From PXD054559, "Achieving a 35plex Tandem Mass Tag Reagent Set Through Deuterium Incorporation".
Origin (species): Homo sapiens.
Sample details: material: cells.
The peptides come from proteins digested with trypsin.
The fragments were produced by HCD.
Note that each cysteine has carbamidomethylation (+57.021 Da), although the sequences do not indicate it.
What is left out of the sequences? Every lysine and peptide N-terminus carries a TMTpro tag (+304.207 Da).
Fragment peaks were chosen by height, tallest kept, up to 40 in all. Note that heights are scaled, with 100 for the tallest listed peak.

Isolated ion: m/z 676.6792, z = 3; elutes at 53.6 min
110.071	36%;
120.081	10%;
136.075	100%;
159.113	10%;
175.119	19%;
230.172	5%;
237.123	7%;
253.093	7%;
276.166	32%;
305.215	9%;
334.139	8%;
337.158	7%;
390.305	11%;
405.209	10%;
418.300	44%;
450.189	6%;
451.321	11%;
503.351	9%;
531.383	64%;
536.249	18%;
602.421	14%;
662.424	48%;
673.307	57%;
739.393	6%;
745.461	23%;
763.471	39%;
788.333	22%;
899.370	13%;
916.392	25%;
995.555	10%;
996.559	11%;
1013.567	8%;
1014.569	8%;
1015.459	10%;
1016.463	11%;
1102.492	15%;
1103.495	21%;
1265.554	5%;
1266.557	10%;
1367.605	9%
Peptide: ILMTYSVQDHMETR, 99%
Mods: only the fixed ones
Molecular formula: C81[13C]7H143N21[15N]2O27S2
Precursor error: +0.8 ppm
Explained intensity: 85%
Backbone bonds with an ion: 13 of 13
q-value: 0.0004
Organism: Homo sapiens
Observed mass: 2027.016 Da
Residues the ladder does not order: none
Assignments: 110.071 = immonium H | 136.075 = immonium Y | 175.119 = y_1+ | 253.093 = int. DH | 276.166 = y_2+ | 305.215 = cleaved tag | 337.158 = y_5++ | 390.305 = a_1+ | 405.209 = y_3+ | 418.300 = b_1+ | 450.189 = y_7-NH3++ | 531.383 = b_2+ | 536.249 = y_4+ | 662.424 = b_3+ | 673.307 = y_5+ | 745.461 = b_4-H2O+ | 763.471 = b_4+ | 788.333 = y_6+ | 899.370 = y_7-NH3+ | 916.392 = y_7+ | 995.555 = b_6-H2O+ | 996.559 = b_6-H2O+ isotope | 1013.567 = b_6+ | 1014.569 = b_6+ isotope | 1015.459 = y_8+ | 1016.463 = y_8+ isotope | 1102.492 = y_9+ | 1265.554 = y_10+